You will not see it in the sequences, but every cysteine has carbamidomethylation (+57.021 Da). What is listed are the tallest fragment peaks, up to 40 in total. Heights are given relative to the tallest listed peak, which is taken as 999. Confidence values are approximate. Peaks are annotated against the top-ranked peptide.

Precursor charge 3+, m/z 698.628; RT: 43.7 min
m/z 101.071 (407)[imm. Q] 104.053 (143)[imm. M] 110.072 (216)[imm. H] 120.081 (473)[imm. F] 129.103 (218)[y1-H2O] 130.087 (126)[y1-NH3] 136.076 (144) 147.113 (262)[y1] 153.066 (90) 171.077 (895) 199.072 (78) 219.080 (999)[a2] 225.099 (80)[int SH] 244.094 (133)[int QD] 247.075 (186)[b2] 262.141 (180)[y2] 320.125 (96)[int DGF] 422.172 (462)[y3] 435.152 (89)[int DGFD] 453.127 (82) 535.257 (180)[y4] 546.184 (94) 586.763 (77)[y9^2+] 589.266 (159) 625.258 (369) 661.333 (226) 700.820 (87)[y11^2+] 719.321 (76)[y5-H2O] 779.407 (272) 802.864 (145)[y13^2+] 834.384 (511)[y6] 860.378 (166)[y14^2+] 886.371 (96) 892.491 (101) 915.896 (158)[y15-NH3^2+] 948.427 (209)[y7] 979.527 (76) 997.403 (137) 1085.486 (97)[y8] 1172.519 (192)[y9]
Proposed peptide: DMQDGFDISHNPW[+15.9949]ICDK (60%) or DMQDGFDISHNP[+15.9949]WICDK (10%) or other (30%)

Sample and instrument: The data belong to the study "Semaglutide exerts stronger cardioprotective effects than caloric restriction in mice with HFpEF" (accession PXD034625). The specimen is from Mus musculus. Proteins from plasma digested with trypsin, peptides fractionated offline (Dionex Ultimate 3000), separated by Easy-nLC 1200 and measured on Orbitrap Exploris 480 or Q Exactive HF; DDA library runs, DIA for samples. The protein sample was treated with trypsin for digestion. Fragmentation: HCD.